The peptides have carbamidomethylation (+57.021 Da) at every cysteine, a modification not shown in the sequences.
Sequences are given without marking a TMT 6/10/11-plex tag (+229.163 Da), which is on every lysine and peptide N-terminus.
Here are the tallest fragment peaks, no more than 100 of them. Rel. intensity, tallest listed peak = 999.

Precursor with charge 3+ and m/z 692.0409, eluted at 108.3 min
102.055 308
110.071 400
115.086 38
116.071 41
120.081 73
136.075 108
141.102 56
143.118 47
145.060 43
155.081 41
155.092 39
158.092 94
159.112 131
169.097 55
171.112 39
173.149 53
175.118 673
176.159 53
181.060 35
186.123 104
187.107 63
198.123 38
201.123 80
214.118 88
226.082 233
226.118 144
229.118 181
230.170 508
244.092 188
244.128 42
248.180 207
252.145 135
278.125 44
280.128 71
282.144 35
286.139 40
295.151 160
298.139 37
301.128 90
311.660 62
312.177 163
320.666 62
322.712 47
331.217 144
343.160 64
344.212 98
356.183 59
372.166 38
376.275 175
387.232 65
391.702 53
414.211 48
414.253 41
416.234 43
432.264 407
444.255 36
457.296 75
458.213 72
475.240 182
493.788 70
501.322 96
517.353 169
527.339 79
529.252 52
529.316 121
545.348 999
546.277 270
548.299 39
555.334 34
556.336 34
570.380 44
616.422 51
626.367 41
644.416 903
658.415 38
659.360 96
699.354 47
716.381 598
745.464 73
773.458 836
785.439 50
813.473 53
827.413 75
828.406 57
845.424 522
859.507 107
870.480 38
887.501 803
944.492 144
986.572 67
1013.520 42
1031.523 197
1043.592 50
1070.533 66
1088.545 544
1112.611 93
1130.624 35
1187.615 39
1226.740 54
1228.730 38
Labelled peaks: 102.055 -> imm E, 110.071 -> imm H, 136.075 -> imm Y, 143.118 -> internal-GL-CO, 145.060 -> internal-GS, 158.092 -> y1-NH3, 159.112 -> internal-SV-CO, 169.097 -> internal-SV-H2O, 171.112 -> internal-GL, 175.118 -> y1, 186.123 -> internal-NV-CO, 187.107 -> internal-SV, 201.123 -> internal-VE-CO, 214.118 -> internal-NV, 226.082 -> internal-EN-H2O, 226.118 -> internal-VGS-H2O, 229.118 -> internal-VE, 230.170 -> whole tag, 244.092 -> internal-EN, 244.128 -> internal-VGS, 286.139 -> internal-VEG, 295.151 -> y2-NH3, 301.128 -> internal-YH, 312.177 -> y2, 331.217 -> b1, 343.160 -> internal-VEN, 372.166 -> internal-AYH, 414.211 -> y7-H2O²⁺, 414.253 -> b2-H2O, 432.264 -> b2, 458.213 -> y3-NH3, 475.240 -> y3, 517.353 -> a3, 527.339 -> b3-H2O, 529.252 -> y4-NH3, 545.348 -> b3, 546.277 -> y4, 616.422 -> a4, 644.416 -> b4, 659.360 -> y5, 699.354 -> y6-NH3, 716.381 -> y6, 745.464 -> a5, 773.458 -> b5, 827.413 -> y7-H2O, 845.424 -> y7, 859.507 -> a6, 870.480 -> b6-NH3, 887.501 -> b6, 944.492 -> y8, 986.572 -> b7, 1013.520 -> y9-H2O, 1031.523 -> y9, 1043.592 -> b8, 1070.533 -> y10-H2O, 1088.545 -> y10, 1112.611 -> b9-H2O, 1130.624 -> b9, 1187.615 -> y11
ID: TTIVENVGSVEGLAYHR 99%
Modified residues: only the fixed ones
Molecular formula: C88[13C]4H149N24[15N]O29
Calculated mass: 2073.1058 Da
Matched intensity: 82%
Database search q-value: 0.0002
Organism: Mus musculus
Observed mass: 2073.101 Da
Residues the ladder does not order: none

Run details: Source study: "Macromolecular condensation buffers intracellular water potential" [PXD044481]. Sample source (organism): Mus musculus. Proteolysis was carried out with trypsin. These are HCD spectra acquired on Q Exactive.